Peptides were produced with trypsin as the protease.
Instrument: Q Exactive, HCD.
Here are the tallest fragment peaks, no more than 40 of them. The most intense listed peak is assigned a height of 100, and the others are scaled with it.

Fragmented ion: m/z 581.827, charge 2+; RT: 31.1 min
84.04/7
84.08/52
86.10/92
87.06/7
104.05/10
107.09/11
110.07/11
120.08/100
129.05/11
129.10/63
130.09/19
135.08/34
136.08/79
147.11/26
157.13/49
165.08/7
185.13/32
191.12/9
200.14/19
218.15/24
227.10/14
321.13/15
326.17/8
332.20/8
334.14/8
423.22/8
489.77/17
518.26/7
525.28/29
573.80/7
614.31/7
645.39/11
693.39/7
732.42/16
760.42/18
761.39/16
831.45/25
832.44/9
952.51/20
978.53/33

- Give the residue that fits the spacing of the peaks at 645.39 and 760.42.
  Here the gap is 115.03, a match for aspartate (D) with its residue mass of 115.03.

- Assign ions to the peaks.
  147.11 = y1, 218.15 = y2, 645.39 = y6, 760.42 = y7, 831.45 = y8, 978.53 = y9, 489.77 = y9^2, 185.13 = b2, 332.20 = b3, 518.26 = b5, 129.10 = y1-H2O, 130.09 = y1-NH3, 200.14 = y2-H2O, 157.13 = a2, 334.14 = int(FAD), 84.08 = immonium K-NH3, 86.10 = immonium L/I, 120.08 = immonium F

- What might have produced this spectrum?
  ALFADALKDAK
Conf.: 99%
Also possible: none in contention

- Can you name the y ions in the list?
  y1, y2, y6, y7, y8 and y9.

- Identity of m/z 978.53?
  The m/z 978.53 peak is y9, meaning the last 9 residues (FADALKDAK), charge 1+.

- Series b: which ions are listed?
  b2, b3 and b5.